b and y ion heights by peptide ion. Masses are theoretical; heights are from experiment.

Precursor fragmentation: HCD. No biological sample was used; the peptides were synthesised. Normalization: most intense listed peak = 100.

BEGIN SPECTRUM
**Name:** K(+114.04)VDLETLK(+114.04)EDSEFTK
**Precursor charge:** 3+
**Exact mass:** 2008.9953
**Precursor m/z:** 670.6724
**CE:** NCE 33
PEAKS
147.113:33.01 [y1+]
198.118:3.00 [y3++]
248.160:25.00 [y2+]
342.214:10.00 [b2+]
395.229:22.00 [y3+]
457.241:9.00 [b3+]
524.271:4.00 [y4+]
549.259:29.00 [y8++]
570.325:38.99 [b4+]
605.801:11.00 [y9++]
611.304:29.00 [y5+]
656.325:5.00 [y10++]
699.367:21.00 [b5+]
700.357:5.00 [b10++]
720.846:4.00 [y11++]
726.330:46.00 [y6+]
800.415:23.00 [b6+]
834.902:5.00 [y13++]
855.373:100.00 [y7+]
913.499:24.00 [b7+]
1097.511:52.98 [y8+]
1210.595:7.00 [y9+]
1311.643:7.00 [y10+]
END SPECTRUM

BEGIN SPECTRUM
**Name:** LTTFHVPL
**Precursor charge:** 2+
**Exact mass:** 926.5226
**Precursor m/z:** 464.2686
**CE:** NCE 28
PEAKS
215.139:33.01 [b2+]
229.155:100.00 [y2+]
300.661:1.00 [b5++]
328.223:5.00 [y3+]
350.195:1.00 [b6++]
357.203:3.00 [y6++]
398.721:2.00 [b7++]
407.727:1.00 [y7++]
465.282:4.00 [y4+]
600.314:16.00 [b5+]
612.350:4.00 [y5+]
699.382:17.00 [b6+]
713.398:17.00 [y6+]
796.435:2.00 [b7+]
814.446:16.00 [y7+]
END SPECTRUM

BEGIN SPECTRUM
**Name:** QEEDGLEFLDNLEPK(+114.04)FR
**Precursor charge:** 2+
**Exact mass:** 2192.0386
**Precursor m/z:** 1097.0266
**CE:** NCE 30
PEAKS
175.119:7.00 [y1+]
258.108:10.00 [b2+]
322.187:8.00 [y2+]
387.151:8.00 [b3+]
502.178:3.00 [b4+]
559.199:3.00 [b5+]
564.325:4.00 [y3+]
661.378:100.00 [y4+]
672.284:5.00 [b6+]
790.421:29.00 [y5+]
801.326:5.00 [b7+]
903.505:12.00 [y6+]
948.395:5.00 [b8+]
1017.548:28.00 [y7+]
1061.479:3.00 [b9+]
1132.575:42.99 [y8+]
1245.659:28.00 [y9+]
1392.727:30.00 [y10+]
1521.770:21.00 [y11+]
1634.854:3.00 [y12+]
1691.875:5.00 [y13+]
1806.902:3.00 [y14+]
END SPECTRUM

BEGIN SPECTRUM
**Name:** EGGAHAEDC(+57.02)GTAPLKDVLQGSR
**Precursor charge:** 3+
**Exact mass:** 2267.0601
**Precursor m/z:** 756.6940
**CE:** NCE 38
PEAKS
175.119:35.01 [y1+]
187.071:10.00 [b2+]
244.093:10.00 [b3+]
319.172:17.00 [y3+]
447.231:18.01 [y4+]
451.756:13.00 [y8++]
452.189:20.00 [b5+]
523.226:20.00 [b6+]
556.825:18.01 [y10++]
560.315:37.01 [y5+]
652.269:13.00 [b7+]
659.383:68.99 [y6+]
767.295:14.00 [b8+]
774.410:100.00 [y7+]
902.505:58.01 [y8+]
984.348:12.00 [b10+]
1015.589:27.00 [y9+]
1085.395:10.00 [b11+]
1112.642:91.02 [y10+]
1156.432:12.00 [b12+]
1183.679:10.00 [y11+]
1341.749:5.00 [y13+]
END SPECTRUM

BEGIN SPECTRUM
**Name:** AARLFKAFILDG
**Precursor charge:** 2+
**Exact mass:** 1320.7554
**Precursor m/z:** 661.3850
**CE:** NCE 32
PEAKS
143.081:4.00 [b2+]
191.066:27.00 [y2+]
299.183:20.00 [b3+]
304.150:37.01 [y3+]
344.219:12.00 [b6++]
379.737:27.00 [b7++]
412.267:15.00 [b4+]
417.234:6.00 [y4+]
453.271:97.02 [b8++]
509.813:100.00 [b9++]
559.335:83.01 [b5+]
566.355:36.01 [b10++]
623.869:87.99 [b11++]
687.430:89.01 [b6+]
758.467:70.02 [b7+]
763.435:4.00 [y7+]
905.536:83.01 [b8+]
1018.620:71.00 [b9+]
1131.704:5.00 [b10+]
END SPECTRUM

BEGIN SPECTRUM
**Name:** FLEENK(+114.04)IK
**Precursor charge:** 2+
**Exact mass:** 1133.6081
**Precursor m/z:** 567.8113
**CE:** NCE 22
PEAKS
147.113:23.00 [y1+]
260.197:11.00 [y2+]
261.160:42.99 [b2+]
390.202:11.00 [b3+]
437.735:8.00 [y6++]
494.277:16.00 [y7++]
502.335:8.00 [y3+]
616.378:7.00 [y4+]
745.420:28.00 [y5+]
874.463:100.00 [y6+]
987.547:11.00 [y7+]
988.510:17.00 [b7+]
END SPECTRUM

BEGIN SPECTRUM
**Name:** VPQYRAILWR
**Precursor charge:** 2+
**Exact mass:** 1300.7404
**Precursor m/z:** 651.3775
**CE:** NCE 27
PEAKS
175.119:100.00 [y1+]
197.128:6.58 [b2+]
325.187:5.26 [b3+]
361.198:9.21 [y2+]
471.282:3.95 [b8++]
474.282:9.21 [y3+]
489.288:7.89 [y7++]
553.317:9.21 [y8++]
587.366:7.89 [y4+]
601.843:42.11 [y9++]
644.352:21.06 [b5+]
658.404:23.68 [y5+]
715.389:5.26 [b6+]
828.473:11.84 [b7+]
941.557:28.96 [b8+]
1127.636:55.27 [b9+]
END SPECTRUM

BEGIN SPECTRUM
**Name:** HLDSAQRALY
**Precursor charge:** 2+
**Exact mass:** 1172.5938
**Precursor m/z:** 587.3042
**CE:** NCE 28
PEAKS
182.081:5.00 [y1+]
251.150:56.98 [b2+]
295.165:2.00 [y2+]
366.177:8.00 [b3+]
404.707:5.00 [b7++]
440.225:9.00 [b8++]
453.209:2.00 [b4+]
496.767:27.00 [b9++]
522.303:2.00 [y4+]
524.246:2.00 [b5+]
650.362:3.00 [y5+]
652.305:2.00 [b6+]
721.399:6.00 [y6+]
808.431:27.00 [y7+]
879.443:1.00 [b8+]
923.458:100.00 [y8+]
992.527:2.00 [b9+]
1036.542:48.00 [y9+]
END SPECTRUM

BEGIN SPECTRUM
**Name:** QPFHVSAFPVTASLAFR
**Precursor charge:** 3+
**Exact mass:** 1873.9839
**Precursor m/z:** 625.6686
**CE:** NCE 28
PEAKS
175.119:4.00 [y1+]
305.161:1.00 [b5++]
322.187:4.00 [y2+]
383.216:2.00 [y7++]
384.195:2.00 [b7++]
393.224:14.00 [y3+]
457.730:9.00 [b8++]
481.277:33.01 [y9++]
506.256:5.00 [b9++]
506.309:9.00 [y4+]
554.811:3.00 [y10++]
555.790:2.00 [b10++]
593.341:37.99 [y5+]
606.314:1.00 [b11++]
609.314:2.00 [b5+]
664.378:33.01 [y6+]
696.346:1.00 [b6+]
765.425:100.00 [y7+]
825.444:7.00 [y15++]
864.494:21.00 [y8+]
914.452:32.01 [b8+]
961.547:29.00 [y9+]
1110.573:2.00 [b10+]
END SPECTRUM

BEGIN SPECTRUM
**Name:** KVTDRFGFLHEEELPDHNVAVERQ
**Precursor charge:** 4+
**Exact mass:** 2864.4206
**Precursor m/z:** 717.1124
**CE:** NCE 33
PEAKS
147.076:17.65 [y1+]
228.171:3.92 [b2+]
303.178:13.72 [y2+]
432.220:11.77 [y3+]
444.245:5.88 [b4+]
476.256:3.92 [b8++]
476.752:29.42 [y8++]
530.263:3.92 [b13+++]
531.289:27.44 [y4+]
532.798:5.88 [b9++]
582.791:27.44 [y10++]
600.346:1.96 [b5+]
601.327:25.49 [b10++]
602.326:100.00 [y5+]
639.333:11.77 [y11++]
665.849:21.57 [b11++]
684.338:17.65 [b17+++]
701.394:50.98 [y6+]
703.855:1.96 [y12++]
722.352:35.30 [b18+++]
730.370:13.72 [b12++]
755.375:7.84 [b19+++]
756.034:3.92 [y19+++]
768.376:5.88 [y13++]
779.054:1.96 [b20+++]
794.891:25.49 [b13++]
808.068:1.96 [y20+++]
815.437:41.19 [y7+]
832.897:7.84 [y14++]
851.433:19.60 [b14++]
880.093:7.84 [y22+++]
901.427:5.88 [y15++]
913.116:3.92 [y23+++]
951.505:5.88 [b8+]
952.496:7.84 [y8+]
957.473:25.49 [b16++]
957.969:27.44 [y16++]
1064.589:11.77 [b9+]
1164.576:9.80 [y10+]
END SPECTRUM

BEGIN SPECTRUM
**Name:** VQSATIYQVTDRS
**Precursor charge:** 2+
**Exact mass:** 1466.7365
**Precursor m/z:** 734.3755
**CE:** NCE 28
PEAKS
228.134:71.00 [b2+]
262.151:12.00 [y2+]
315.166:17.00 [b3+]
377.178:6.00 [y3+]
386.203:5.00 [b4+]
478.226:21.00 [y4+]
487.251:5.00 [b5+]
577.294:17.00 [y5+]
600.335:4.00 [b6+]
684.841:5.00 [y12++]
705.353:23.00 [y6+]
763.398:2.00 [b7+]
868.416:72.02 [y7+]
981.500:27.00 [y8+]
1082.548:39.99 [y9+]
1153.585:20.00 [y10+]
1240.617:100.00 [y11+]
END SPECTRUM

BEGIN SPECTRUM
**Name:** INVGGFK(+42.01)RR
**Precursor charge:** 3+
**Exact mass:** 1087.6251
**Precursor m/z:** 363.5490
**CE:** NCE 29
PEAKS
175.119:10.00 [y1+]
228.134:9.00 [b2+]
324.701:1.00 [y4++]
353.211:5.00 [y5++]
381.722:35.01 [y6++]
431.256:50.98 [y7++]
488.278:100.00 [y8++]
588.314:3.00 [b6+]
705.415:3.00 [y5+]
762.437:5.00 [y6+]
END SPECTRUM